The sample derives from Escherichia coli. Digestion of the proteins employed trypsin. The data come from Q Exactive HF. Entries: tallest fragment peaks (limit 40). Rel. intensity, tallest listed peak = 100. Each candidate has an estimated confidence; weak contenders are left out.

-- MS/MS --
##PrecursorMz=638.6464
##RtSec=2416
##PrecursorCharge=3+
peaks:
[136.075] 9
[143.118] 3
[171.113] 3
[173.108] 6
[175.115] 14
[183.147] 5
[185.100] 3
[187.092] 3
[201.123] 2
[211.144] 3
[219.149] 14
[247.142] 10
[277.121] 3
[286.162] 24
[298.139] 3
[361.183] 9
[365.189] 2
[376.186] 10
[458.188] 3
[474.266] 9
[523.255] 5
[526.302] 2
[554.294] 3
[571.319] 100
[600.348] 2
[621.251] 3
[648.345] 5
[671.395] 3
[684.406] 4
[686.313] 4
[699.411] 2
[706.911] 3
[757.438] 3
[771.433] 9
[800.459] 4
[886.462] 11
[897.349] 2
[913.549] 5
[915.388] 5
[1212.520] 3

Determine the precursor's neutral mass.
Take the m/z, subtract 1.00728, multiply what remains by 3, and you get 1912.917 Da.

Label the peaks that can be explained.
ion	m/z
y5	571.319
y5++	286.162
a2	219.149
y8	886.462
b3	376.186
b2	247.142
y7	771.433
y4	474.266
imm(Y)	136.075
y3	361.183
internal-LP-CO	183.147
b4	523.255
b8	915.388
y6	684.406
b5	686.313
y5-NH3	554.294
internal-GL-CO	143.118
b11-H2O	1212.520
internal-LP	211.144
internal-GL	171.113
internal-SL	201.123

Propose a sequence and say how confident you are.
FVEFYGDGLDSLPLADR
ID confidence: very strong

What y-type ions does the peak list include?
y3, y4, y5, y6, y7 and y8.

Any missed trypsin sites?
None.

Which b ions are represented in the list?
b2, b3, b4, b5 and b8.